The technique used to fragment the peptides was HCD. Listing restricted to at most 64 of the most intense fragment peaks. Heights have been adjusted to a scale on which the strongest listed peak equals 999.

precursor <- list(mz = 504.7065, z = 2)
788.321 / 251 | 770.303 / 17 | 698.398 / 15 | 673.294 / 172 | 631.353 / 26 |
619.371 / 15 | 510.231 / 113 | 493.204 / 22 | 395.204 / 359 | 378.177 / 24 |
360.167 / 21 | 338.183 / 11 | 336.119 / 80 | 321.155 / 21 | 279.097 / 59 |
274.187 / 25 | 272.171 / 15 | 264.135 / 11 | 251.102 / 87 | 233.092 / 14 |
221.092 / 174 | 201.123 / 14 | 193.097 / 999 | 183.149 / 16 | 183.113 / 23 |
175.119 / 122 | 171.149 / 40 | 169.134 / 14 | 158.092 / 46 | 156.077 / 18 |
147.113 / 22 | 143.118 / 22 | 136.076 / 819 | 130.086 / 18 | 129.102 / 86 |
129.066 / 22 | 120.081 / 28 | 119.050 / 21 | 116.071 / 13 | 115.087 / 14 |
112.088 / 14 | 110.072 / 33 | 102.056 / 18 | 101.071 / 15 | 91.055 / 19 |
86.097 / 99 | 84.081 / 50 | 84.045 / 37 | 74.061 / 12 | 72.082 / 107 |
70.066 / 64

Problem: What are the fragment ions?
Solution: {"y1 +R": 175.119, "y2 +Y": 338.183, "y3 +G": 395.204, "y4 +D": 510.231, "y5 +Y": 673.294, "y6 +D": 788.321, "b2 +GY": 221.092, "b3 +D": 336.119, "y1-NH3": 158.092, "y2-NH3": 321.155, "y3-NH3": 378.177, "y4-NH3": 493.204, "y6-H2O": 770.303, "a2": 193.097, "internal YD-CO": 251.102, "internal YD": 279.097, "imm R-NH3": 112.088, "imm Y": 136.076}

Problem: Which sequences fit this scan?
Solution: GYDYDGYR
Probability correct: 99%

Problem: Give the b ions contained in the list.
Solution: b2 and b3.